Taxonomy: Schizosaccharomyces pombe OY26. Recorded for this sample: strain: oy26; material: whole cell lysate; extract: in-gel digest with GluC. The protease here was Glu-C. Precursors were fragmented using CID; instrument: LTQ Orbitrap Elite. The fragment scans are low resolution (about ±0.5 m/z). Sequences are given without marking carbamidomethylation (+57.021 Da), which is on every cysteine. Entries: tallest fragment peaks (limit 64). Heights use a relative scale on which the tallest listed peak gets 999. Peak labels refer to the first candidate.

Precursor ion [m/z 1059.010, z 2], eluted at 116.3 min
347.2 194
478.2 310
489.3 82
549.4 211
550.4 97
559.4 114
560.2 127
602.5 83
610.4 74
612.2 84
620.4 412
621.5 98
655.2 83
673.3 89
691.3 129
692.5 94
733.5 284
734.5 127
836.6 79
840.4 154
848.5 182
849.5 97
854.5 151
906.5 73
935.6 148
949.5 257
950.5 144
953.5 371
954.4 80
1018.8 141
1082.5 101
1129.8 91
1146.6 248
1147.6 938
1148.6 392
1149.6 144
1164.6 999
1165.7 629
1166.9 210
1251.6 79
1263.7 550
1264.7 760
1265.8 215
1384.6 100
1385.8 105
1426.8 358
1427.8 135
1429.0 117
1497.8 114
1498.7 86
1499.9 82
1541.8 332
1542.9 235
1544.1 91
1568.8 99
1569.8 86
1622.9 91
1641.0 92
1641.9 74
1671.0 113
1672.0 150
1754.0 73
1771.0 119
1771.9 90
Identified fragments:
  347.2 y3
  478.2 y4
  549.4 y5
  550.4 y5 iso1
  602.5 y6-H2O
  620.4 y6
  621.5 y6 iso1
  673.3 b6-H2O
  691.3 b6
  733.5 y7
  734.5 y7 iso1
  848.5 y8
  849.5 y8 iso1
  854.5 b7
  935.6 b8-H2O
  949.5 y9
  950.5 y9 iso1
  953.5 b8
  954.4 b8 iso1
  1146.6 y11-H2O
  1147.6 y11-NH3
  1148.6 y11-NH3 iso1
  1164.6 y11
  1165.7 y11 iso1
  1251.6 b11-H2O
  1263.7 y12
  1384.6 b12
  1385.8 b12 iso1
  1426.8 y13
  1427.8 y13 iso1
  1497.8 b13
  1498.7 b13 iso1
  1541.8 y14
  1542.9 y14 iso1
  1568.8 b14
  1569.8 b14 iso1
  1671.0 y15
Suggested sequence: LEGFEDYVQSTDIAAMSKL
Certainty: firm, 99%
PTMs: none
Chemical formula: C93H145N21O33S
Calculated monoisotopic mass: 2116.0034 Da
Backbone bonds with an ion: 12 of 18
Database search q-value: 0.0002
Source protein: Elongation factor 1-beta (tef5, O74173)
Neutral mass: 2116.005 Da
Order not fixed by the main ion series: L1-F4, Q9-S10, S17-L19